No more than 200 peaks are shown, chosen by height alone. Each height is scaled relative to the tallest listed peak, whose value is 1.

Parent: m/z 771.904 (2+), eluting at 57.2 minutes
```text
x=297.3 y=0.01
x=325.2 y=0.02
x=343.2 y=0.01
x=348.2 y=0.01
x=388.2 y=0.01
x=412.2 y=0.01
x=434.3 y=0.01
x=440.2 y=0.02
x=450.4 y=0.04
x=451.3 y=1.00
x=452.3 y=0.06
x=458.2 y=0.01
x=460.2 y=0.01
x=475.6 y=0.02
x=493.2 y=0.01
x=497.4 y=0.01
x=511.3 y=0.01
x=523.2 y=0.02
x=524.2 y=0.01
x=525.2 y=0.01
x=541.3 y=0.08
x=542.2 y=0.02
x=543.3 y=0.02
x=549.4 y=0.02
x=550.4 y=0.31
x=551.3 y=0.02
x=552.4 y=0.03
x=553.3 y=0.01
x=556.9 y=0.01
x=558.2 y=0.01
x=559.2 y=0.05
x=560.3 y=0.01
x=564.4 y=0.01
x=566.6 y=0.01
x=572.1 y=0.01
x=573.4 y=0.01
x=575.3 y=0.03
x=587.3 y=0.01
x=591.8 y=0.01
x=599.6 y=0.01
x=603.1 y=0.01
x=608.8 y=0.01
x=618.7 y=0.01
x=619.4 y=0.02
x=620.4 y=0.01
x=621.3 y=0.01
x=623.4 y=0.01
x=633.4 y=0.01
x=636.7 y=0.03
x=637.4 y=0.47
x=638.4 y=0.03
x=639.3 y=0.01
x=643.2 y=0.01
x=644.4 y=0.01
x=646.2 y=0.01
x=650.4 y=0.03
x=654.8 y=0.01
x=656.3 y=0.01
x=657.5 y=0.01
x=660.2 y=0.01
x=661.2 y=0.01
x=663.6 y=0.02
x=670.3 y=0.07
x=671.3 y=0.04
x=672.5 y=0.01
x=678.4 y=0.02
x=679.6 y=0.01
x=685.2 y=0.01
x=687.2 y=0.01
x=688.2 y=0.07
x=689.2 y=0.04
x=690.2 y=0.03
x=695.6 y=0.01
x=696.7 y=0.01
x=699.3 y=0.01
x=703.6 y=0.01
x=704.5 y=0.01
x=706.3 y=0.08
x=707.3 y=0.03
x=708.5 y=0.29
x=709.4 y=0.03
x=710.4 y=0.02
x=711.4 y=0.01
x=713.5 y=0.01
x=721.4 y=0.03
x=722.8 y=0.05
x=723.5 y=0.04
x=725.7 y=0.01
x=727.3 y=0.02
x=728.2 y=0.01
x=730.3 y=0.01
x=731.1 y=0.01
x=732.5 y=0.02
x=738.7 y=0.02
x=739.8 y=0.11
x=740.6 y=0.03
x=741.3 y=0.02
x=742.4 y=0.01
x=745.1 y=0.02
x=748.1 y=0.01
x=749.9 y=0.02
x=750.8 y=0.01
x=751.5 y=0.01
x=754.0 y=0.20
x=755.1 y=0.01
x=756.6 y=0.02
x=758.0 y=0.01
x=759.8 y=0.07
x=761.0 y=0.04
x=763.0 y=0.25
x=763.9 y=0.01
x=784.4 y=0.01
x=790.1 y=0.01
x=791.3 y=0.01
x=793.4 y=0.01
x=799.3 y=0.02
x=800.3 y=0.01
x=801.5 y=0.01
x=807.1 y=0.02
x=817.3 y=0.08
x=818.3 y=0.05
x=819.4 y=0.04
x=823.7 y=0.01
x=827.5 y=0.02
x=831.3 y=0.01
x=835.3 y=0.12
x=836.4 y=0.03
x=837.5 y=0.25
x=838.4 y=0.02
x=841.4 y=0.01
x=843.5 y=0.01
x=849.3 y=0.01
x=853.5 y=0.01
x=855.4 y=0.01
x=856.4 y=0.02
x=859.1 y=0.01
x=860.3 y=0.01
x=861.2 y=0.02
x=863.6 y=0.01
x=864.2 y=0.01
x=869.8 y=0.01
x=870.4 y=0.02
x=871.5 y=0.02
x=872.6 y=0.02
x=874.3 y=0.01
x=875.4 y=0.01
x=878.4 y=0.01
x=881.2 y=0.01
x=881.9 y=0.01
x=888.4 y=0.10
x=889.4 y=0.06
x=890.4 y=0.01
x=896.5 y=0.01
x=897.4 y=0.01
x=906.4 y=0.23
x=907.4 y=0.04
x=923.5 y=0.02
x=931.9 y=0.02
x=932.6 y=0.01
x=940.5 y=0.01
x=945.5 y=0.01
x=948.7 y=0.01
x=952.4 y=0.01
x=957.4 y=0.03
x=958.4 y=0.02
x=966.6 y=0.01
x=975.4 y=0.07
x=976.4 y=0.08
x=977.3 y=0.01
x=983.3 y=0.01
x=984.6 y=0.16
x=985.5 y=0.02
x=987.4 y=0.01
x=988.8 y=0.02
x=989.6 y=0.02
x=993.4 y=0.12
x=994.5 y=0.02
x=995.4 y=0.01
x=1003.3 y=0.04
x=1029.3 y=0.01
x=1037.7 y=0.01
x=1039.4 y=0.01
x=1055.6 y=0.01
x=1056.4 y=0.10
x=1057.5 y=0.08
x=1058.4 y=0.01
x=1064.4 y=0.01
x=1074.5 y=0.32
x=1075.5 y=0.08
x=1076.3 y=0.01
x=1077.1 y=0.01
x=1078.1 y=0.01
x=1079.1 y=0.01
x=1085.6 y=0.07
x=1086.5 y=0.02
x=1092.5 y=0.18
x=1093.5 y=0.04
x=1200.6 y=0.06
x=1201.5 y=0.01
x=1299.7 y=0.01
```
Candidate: ENVDTFEASVK[+304.2071], 99%
Mods: a TMTpro tag on K11 | Formula: C61[13C]7H108N14[15N]2O24 | Taxon: Homo sapiens | Precursor neutral mass: 1541.793 Da | Order not shown by the fragments: E1-N2
Peaks accounted for: [(451.3, "y1+"), (550.4, "y2+"), (637.4, "y3+"), (708.5, "y4+"), (837.5, "y5+"), (984.6, "y6+"), (1085.6, "y7+"), (1200.6, "y8+"), (650.4, "y9++"), (559.2, "b5+"), (706.3, "b6+"), (835.3, "b7+"), (906.4, "b8+"), (993.4, "b9+"), (1092.5, "b10+"), (619.4, "y3-H2O+"), (541.3, "b5-H2O+"), (688.2, "b6-H2O+"), (817.3, "b7-H2O+"), (888.4, "b8-H2O+"), (975.4, "b9-H2O+"), (976.4, "b9-NH3+"), (1074.5, "b10-H2O+"), (763.0, "precursor-H2O++"), (452.3, "y1+ isotope"), (551.3, "y2+ isotope"), (560.3, "b5+ isotope"), (620.4, "y3-H2O+ isotope"), (638.4, "y3+ isotope"), (707.3, "b6+ isotope"), (709.4, "y4+ isotope"), (836.4, "b7+ isotope"), (838.4, "y5+ isotope"), (907.4, "b8+ isotope"), (977.3, "b9-NH3+ isotope"), (985.5, "y6+ isotope"), (994.5, "b9+ isotope"), (1086.5, "y7+ isotope"), (1093.5, "b10+ isotope"), (1201.5, "y8+ isotope")]

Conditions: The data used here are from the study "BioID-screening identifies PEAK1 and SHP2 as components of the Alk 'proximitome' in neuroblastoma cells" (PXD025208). The sample was taken from Homo sapiens. Sample conditions: strain: neuroblastoma cell line expressing inducible ALK-BirA*; material: cells; extract: streptavidin pull-down of biotinylated proteins. Protease: trypsin. The instrument in this experiment was Orbitrap Fusion Lumos; ions were fragmented by CID. Fragment masses are of low resolution, good to about 0.5 m/z.